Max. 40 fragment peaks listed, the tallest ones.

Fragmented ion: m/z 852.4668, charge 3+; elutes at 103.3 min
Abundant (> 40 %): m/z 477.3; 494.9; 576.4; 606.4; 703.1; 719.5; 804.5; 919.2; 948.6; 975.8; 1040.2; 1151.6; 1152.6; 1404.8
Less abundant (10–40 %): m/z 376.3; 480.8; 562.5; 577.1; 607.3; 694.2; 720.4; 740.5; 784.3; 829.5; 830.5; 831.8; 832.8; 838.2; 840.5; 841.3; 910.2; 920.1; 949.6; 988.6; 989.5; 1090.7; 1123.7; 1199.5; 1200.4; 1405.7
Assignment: (+229.16)-RFPASSLYPSGSQTQIETK(+229.16), 0.99
Elemental formula: C108[13C]8H185N27[15N]2O35
Share of listed intensity explained: 84%
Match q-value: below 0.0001
Source protein: Dystonin (DST, Q03001)
Protein positions: 7123-7141
Taxon: Homo sapiens
Peak annotations:
- 376.3: y1
- 477.3: y2
- 494.9: b7^2
- 576.4: b8^2
- 606.4: y3
- 607.3: y3 isotope
- 703.1: y11^2
- 719.5: y4
- 720.4: y4 isotope
- 740.5: b12^2
- 784.3: y12^2
- 804.5: b13^2
- 829.5: y5-18
- 830.5: y5-17
- 841.3: y13^2
- 910.2: b15-18^2
- 919.2: b15^2
- 948.6: y6
- 949.6: y6 isotope
- 975.8: b16^2
- 988.6: b7
- 989.5: b7 isotope
- 1040.2: b17^2
- 1090.7: b18^2
- 1123.7: a8
- 1151.6: b8
- 1152.6: b8 isotope
- 1404.8: y11
- 1405.7: y11 isotope

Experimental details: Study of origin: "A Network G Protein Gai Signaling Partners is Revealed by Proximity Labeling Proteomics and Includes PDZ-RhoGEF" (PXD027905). organism=Homo sapiens. The proteins had been digested by trypsin. The fragmentation method was CID, and the measurements were made on Orbitrap Fusion. Expect fragment mass errors of up to 0.5 m/z.